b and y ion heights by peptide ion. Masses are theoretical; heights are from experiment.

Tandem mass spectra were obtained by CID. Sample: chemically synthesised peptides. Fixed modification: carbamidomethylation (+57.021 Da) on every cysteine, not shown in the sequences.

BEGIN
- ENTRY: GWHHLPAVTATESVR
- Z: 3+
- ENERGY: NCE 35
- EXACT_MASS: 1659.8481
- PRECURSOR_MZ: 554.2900
mass/charge|norm. int.|ion
175.12|24|y1
181.11|3|y3²⁺
244.11|23|b2
245.63|8|y4²⁺
274.19|28|y2
296.16|33|y5²⁺
316.16|26|b5²⁺
331.68|25|y6²⁺
361.22|140|y3
364.68|32|b6²⁺
381.17|31|b3
382.20|127|y7²⁺
400.20|126|b7²⁺
431.74|59|y8²⁺
449.74|1000|b8²⁺
467.25|78|y9²⁺
490.26|260|y4
500.26|703|b9²⁺
515.78|197|y10²⁺
518.23|49|b4
535.78|923|b10²⁺
572.32|29|y11²⁺
586.30|333|b11²⁺
591.31|751|y5
631.31|147|b5
640.85|10|y12²⁺
650.83|167|b12²⁺
662.35|371|y6
694.34|59|b13²⁺
709.38|72|y13²⁺
728.36|6|b6
743.88|41|b14²⁺
763.39|389|y7
799.40|67|b7
862.46|53|y8
898.47|213|b8
933.50|17|y9
999.52|19|b9
1030.55|10|y10
1070.55|14|b10
END

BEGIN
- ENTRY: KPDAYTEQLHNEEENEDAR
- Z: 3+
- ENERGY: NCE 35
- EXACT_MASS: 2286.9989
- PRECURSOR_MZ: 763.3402
mass/charge|norm. int.|ion
226.15|35|b2
245.62|3|y4²⁺
246.16|248|y2
288.14|3|b5²⁺
341.18|41|b3
361.18|26|y3
367.16|2|y6²⁺
403.19|6|b7²⁺
412.22|19|b4
467.22|7|b8²⁺
490.23|15|y4
496.20|4|y8²⁺
553.22|8|y9²⁺
575.28|28|b5
592.29|132|b10²⁺
604.27|84|y5
621.75|187|y10²⁺
649.31|123|b11²⁺
676.33|20|b6
678.29|40|y11²⁺
713.83|128|b12²⁺
733.31|159|y6
742.32|50|y12²⁺
778.35|64|b13²⁺
805.37|64|b7
806.85|47|y13²⁺
842.88|83|b14²⁺
857.37|114|y14²⁺
862.35|132|y7
899.90|48|b15²⁺
933.43|57|b8
938.90|126|y15²⁺
964.42|64|b16²⁺
974.42|363|y16²⁺
991.40|141|y8
1021.93|1000|b17²⁺
1031.93|458|y17²⁺
1046.52|149|b9
1057.45|34|b18²⁺
1080.46|650|y18²⁺
1105.44|284|y9
1183.57|29|b10
1242.50|97|y10
1297.62|7|b11
1355.58|22|y11
1426.66|6|b12
1483.64|8|y12
1555.70|3|b13
1612.68|3|y13
1684.74|1|b14
1713.73|2|y14
END

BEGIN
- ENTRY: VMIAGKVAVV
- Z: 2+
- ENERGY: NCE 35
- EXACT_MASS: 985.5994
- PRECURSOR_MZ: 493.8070
mass/charge|norm. int.|ion
217.15|110|y2
231.12|491|b2
258.18|12|y5²⁺
288.19|74|y3
322.21|5|y7²⁺
344.20|270|b3
350.21|17|b7²⁺
378.75|267|y8²⁺
385.73|122|b8²⁺
387.26|153|y4
415.24|305|b4
435.27|782|b9²⁺
444.27|520|y9²⁺
472.26|109|b5
515.36|30|y5
572.38|485|y6
600.35|91|b6
643.41|551|y7
699.42|181|b7
756.50|1000|y8
770.46|260|b8
869.53|601|b9
887.54|43|y9
END

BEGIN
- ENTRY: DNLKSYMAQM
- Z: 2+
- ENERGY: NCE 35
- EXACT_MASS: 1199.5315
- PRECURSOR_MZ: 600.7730
mass/charge|norm. int.|ion
230.08|93|b2
278.12|156|y2
343.16|132|b3
349.15|133|y3
361.18|3|b6²⁺
426.70|26|b7²⁺
462.22|353|b8²⁺
471.26|259|b4
480.19|124|y4
486.24|5|y8²⁺
526.25|1000|b9²⁺
558.29|56|b5
643.26|35|y5
721.35|173|b6
730.29|134|y6
852.39|514|b7
858.38|151|y7
923.43|473|b8
971.47|60|y8
1051.49|466|b9
END

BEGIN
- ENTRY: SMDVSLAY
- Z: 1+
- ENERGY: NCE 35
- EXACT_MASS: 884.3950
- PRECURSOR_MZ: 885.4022
mass/charge|norm. int.|ion
253.12|14|y2
334.11|43|b3
366.20|13|y3
433.18|49|b4
453.23|59|y4
520.21|69|b5
552.30|43|y5
633.29|379|b6
667.33|30|y6
704.33|1000|b7
798.37|2|y7
END

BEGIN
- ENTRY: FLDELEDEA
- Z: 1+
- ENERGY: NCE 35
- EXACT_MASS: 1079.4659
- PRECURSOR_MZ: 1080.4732
mass/charge|norm. int.|ion
334.12|6|y3
376.19|24|b3
463.17|5|y4
505.23|59|b4
576.25|41|y5
618.31|125|b5
705.29|15|y6
747.36|265|b6
820.32|28|y7
862.38|426|b7
933.40|13|y8
991.43|1000|b8
END